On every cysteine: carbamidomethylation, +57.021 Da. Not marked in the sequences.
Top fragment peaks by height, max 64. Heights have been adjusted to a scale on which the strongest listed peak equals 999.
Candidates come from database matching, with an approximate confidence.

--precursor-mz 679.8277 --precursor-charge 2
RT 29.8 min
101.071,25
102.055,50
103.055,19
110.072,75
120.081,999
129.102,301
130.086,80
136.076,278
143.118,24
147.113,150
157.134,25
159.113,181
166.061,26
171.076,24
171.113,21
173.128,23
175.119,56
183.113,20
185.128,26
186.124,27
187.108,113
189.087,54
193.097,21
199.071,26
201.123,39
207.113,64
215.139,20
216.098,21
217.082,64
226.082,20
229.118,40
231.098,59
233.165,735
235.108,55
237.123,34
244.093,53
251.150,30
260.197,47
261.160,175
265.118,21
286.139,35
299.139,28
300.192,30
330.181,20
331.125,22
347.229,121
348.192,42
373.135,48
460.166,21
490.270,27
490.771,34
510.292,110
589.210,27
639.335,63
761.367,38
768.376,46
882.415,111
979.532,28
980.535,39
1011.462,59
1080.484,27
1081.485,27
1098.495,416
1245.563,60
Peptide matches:
- LFSENEEYSLK (confident, 99%)
Chemical formula: C61H91N13O22
Theoretical neutral mass: 1357.6402 Da
Mass error: +0.5 ppm
Matched intensity: 79%
Protein match: Radical SAM domain protein (Cthe_3076, A3DJZ3)
Location: 30-40
Observed mass: 1357.641 Da
Residues the ladder does not order: none
Fragment matches: y1 at 147.113; y2 at 260.197; y3 at 347.229; y4 at 510.292; y5 at 639.335; y6 at 768.376; y7 at 882.415; y8 at 1011.462; y9 at 1098.495; y10 at 1245.563; b2 at 261.160; b3 at 348.192; y1-H2O at 129.102; y1-NH3 at 130.086; y9-H2O at 1080.484; b3-H2O at 330.181; a2 at 233.165; internal SL-CO at 173.128; internal SL-H2O at 183.113; internal SE-CO at 189.087; internal SE-H2O at 199.071; internal SL at 201.123; internal FS-CO at 207.113; internal EN-CO at 216.098; internal SE at 217.082; internal EN-H2O at 226.082; internal FS at 235.108; internal EN at 244.093; internal SEN at 331.125; internal ENE at 373.135; internal SENE at 460.166; immonium E at 102.055; immonium F at 120.081; immonium Y at 136.076; y9-H2O M+1 at 1081.485

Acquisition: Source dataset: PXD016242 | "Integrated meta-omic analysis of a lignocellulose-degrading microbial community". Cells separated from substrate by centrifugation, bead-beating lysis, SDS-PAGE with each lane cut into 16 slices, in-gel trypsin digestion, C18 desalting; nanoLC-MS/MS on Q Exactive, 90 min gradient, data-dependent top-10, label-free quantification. Sample details: organism: SEM1b microbial consortium (Ruminiclostridium thermocellum, Coprothermobacter proteolyticus, Methanothermobacter thermautotrophicus and others); material: cells from culture; medium: spruce cellulose medium; time: 23 h. The enzyme used for digestion was trypsin. The spectra come from Q Exactive, and fragmentation was by HCD.